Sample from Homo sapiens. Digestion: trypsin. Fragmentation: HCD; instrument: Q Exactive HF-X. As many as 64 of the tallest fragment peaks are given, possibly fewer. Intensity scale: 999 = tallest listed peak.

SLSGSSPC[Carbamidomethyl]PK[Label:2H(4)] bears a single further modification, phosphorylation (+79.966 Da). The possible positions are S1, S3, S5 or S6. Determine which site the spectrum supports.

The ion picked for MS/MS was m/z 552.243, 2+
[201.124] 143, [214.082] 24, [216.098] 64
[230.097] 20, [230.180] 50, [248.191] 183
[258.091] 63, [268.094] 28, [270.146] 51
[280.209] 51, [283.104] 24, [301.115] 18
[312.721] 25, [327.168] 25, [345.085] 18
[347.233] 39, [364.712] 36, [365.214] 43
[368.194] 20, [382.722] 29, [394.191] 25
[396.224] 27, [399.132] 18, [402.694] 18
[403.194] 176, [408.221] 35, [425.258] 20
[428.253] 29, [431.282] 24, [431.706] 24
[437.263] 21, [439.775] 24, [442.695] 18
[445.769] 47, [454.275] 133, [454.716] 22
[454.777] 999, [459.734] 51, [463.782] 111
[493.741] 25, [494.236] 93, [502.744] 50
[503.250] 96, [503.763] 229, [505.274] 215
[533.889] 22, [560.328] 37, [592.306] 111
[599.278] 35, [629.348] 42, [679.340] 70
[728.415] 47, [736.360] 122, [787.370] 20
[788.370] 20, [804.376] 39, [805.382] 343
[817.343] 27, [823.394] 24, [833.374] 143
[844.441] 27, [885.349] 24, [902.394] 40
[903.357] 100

Placement on S3 fits b2 at 201.124 and y8 at 903.357; placement on S1 does not. The signal assigned to y6 at 679.340 and y7 at 736.360 is compatible with S3 and not with S5. Putting the modification on S3 matches y5 at 592.306, y6 at 679.340 and y7 at 736.360; putting it on S6 does not. The modification is assigned to S3: SLS[Phospho]GSSPC[Carbamidomethyl]PK[Label:2H(4)].

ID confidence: 99%
Ions assigned: 201.124 is b2; 230.180 is y2-H2O; 248.191 is y2; 270.146 is b3-H3PO4; 327.168 is b4-H3PO4; 403.194 is y8-H3PO4++; 408.221 is y3; 459.734 is y9-H3PO4++; 503.250 is precursor-H3PO4++; 505.274 is y4; 592.306 is y5; 679.340 is y6; 736.360 is y7; 805.382 is y8-H3PO4; 885.349 is y8-H2O; 903.357 is y8